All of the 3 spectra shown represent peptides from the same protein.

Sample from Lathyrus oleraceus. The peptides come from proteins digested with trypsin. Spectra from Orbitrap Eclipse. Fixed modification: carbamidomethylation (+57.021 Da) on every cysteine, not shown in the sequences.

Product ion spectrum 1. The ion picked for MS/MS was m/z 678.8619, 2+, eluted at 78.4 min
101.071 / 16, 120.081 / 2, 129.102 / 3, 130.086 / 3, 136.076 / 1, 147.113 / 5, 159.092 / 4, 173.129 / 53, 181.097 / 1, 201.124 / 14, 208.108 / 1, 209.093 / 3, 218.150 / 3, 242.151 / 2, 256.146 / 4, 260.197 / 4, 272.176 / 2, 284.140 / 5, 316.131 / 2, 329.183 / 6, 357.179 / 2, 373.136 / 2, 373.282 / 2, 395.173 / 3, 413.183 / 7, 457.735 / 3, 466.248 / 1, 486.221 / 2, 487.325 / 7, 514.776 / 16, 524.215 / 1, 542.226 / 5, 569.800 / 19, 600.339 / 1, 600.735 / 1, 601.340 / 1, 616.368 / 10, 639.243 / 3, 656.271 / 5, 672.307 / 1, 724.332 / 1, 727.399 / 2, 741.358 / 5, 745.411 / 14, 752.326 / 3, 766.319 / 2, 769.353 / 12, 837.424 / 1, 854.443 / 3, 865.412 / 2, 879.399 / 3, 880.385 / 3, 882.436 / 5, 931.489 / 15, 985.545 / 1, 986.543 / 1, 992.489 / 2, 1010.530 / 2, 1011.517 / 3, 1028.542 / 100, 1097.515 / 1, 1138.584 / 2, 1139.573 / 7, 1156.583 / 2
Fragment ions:
- 147.113: y1
- 260.197: y2
- 373.282: y3
- 487.325: y4
- 616.368: y5
- 745.411: y6
- 931.489: y7
- 466.248: y7++
- 1028.542: y8
- 514.776: y8++
- 201.124: b2
- 329.183: b3
- 741.358: b6
- 129.102: y1-H2O
- 130.086: y1-NH3
- 727.399: y6-H2O
- 457.735: y7-NH3++
- 1010.530: y8-H2O
- 1011.517: y8-NH3
- 1138.584: y9-H2O
- 1139.573: y9-NH3
- 569.800: y9-H2O++
- 724.332: b6-NH3
- 173.129: a2
- 242.151: internal LQ
- 256.146: internal PW-CO
- 284.140: internal PW
- 316.131: internal WE
- 357.179: internal ENL
- 373.136: internal EEN
- 395.173: internal PWE-H2O
- 413.183: internal PWE
- 486.221: internal EENL
- 542.226: internal PWEE
- 656.271: internal PWEEN
- 769.353: internal PWEENL
- 101.071: imm. Q
- 159.092: imm. W
Sequence: SLQPWEENLLK [0.99]

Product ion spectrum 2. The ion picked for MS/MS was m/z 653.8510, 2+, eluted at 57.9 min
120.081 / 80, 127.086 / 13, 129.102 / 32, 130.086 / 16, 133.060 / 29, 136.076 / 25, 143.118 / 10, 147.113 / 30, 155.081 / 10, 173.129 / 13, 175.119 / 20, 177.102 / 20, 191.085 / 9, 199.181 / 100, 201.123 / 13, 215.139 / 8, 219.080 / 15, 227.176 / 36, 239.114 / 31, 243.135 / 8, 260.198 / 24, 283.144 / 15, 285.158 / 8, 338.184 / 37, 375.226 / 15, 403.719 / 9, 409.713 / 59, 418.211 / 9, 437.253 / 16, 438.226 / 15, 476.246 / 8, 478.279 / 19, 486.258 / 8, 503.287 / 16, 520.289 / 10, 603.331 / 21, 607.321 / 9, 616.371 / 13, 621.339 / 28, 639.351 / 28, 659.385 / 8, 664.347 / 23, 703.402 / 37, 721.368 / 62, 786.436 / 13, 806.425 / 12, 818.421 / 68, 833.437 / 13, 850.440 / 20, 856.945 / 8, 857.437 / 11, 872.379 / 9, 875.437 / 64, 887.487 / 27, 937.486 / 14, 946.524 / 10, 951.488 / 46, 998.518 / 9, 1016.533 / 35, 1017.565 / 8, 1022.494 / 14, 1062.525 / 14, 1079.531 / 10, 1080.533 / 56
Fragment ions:
- 147.113: y1
- 260.198: y2
- 375.226: y3
- 503.287: y4
- 616.371: y5
- 703.402: y6
- 850.440: y7
- 951.488: y8
- 476.246: y8++
- 1080.533: y9
- 227.176: b2
- 129.102: y1-H2O
- 130.086: y1-NH3
- 486.258: y4-NH3
- 786.436: y7-CH4SO
- 887.487: y8-CH4SO
- 1016.533: y9-CH4SO
- 1062.525: y9-H2O
- 199.181: a2
Sequence: LLETM[+15.9949]SLQDIK [0.99]

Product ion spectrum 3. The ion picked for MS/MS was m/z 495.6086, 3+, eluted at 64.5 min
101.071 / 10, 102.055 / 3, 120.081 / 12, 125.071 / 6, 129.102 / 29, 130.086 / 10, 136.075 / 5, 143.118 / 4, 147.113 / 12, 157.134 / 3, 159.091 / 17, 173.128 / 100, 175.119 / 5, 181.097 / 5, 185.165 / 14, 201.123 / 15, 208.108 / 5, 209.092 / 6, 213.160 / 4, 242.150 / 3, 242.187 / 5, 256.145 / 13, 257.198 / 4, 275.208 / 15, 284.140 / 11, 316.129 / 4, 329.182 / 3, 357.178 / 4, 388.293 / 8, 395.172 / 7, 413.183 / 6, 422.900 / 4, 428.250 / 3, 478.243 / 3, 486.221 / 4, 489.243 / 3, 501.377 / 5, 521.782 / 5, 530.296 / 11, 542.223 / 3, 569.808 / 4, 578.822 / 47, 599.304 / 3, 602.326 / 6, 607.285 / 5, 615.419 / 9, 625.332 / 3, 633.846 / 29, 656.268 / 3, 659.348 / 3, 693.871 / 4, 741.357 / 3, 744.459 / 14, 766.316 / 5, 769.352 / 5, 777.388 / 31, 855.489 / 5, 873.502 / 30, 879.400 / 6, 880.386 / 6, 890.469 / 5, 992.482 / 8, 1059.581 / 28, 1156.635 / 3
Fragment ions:
- 147.113: y1
- 275.208: y2
- 388.293: y3
- 501.377: y4
- 615.419: y5
- 744.459: y6
- 873.502: y7
- 1059.581: y8
- 530.296: y8++
- 1156.635: y9
- 578.822: y9++
- 201.123: b2
- 329.182: b3
- 741.357: b6
- 129.102: y1-H2O
- 130.086: y1-NH3
- 257.198: y2-H2O
- 855.489: y7-H2O
- 428.250: y7-H2O++
- 521.782: y8-NH3++
- 633.846: y10-H2O++
- 173.128: a2
- 242.150: internal LQ
- 242.187: internal LK
- 256.145: internal PW-CO
- 284.140: internal PW
- 316.129: internal WE
- 357.178: internal ENL
- 395.172: internal PWE-H2O
- 413.183: internal PWE
- 486.221: internal EENL
- 542.223: internal PWEE
- 656.268: internal PWEEN
- 769.352: internal PWEENL
- 101.071: imm. Q
- 102.055: imm. E
- 159.091: imm. W
Sequence: SLQPWEENLLKK [0.99]

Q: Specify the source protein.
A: Tocopherol O-methyltransferase (KIW84_060660, A0A9D4W3I7, Pisum sativum).

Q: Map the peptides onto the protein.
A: SLQPWEENLLK (248-258), SLQPWEENLLKK (248-259), LLETMSLQDIK (278-288).

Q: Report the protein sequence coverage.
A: covered=23; length=354 residues; coverage=6%